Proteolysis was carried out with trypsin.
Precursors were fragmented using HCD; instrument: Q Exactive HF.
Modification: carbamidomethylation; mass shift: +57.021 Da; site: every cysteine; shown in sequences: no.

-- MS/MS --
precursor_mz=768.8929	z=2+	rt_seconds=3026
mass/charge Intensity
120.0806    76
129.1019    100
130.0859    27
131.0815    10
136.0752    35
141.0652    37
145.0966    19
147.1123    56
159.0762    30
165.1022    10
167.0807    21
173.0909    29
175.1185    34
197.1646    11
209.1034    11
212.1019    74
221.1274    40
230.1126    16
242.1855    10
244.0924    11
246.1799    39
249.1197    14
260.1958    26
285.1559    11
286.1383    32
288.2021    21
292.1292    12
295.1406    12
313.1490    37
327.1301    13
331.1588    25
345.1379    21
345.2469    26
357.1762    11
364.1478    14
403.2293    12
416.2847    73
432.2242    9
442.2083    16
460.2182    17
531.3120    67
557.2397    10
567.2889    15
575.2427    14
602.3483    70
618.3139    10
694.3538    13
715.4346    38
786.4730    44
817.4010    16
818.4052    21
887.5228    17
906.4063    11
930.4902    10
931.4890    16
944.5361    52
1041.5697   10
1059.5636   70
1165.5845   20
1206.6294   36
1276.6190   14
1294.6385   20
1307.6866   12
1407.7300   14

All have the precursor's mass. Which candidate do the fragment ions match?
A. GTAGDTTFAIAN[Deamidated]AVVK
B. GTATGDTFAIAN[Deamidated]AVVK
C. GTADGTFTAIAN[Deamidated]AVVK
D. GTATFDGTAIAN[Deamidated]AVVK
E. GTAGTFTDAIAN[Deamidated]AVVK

The answer is GTATFDGTAIAN[Deamidated]AVVK, option D. Matched b and y ions per candidate: 11 for A, 13 for B, 13 for C, 16 for D and 11 for E.

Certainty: very strong, 99%
Ion assignments:
mz,ion
120.0806,imm. F
129.1019,y(1)-H2O
130.0859,y(1)-NH3
131.0815,a(2)
141.0652,b(2)-H2O
145.0966,TA-CO internal
147.1123,y(1)
159.0762,b(2)
173.0909,TA internal
212.1019,b(3)-H2O
230.1126,b(3)
246.1799,y(2)
286.1383,N[Deamidated]AV internal
313.1490,b(4)-H2O
331.1588,b(4)
345.1379,DGTA internal
345.2469,y(3)
357.1762,AN[Deamidated]AV internal
364.1478,TFD internal
416.2847,y(4)
460.2182,b(5)-H2O
531.3120,y(5)
575.2427,b(6)-H2O
602.3483,y(6)
715.4346,y(7)
786.4730,y(8)
887.5228,y(9)
944.5361,y(10)
1059.5636,y(11)
1206.6294,y(12)
1307.6866,y(13)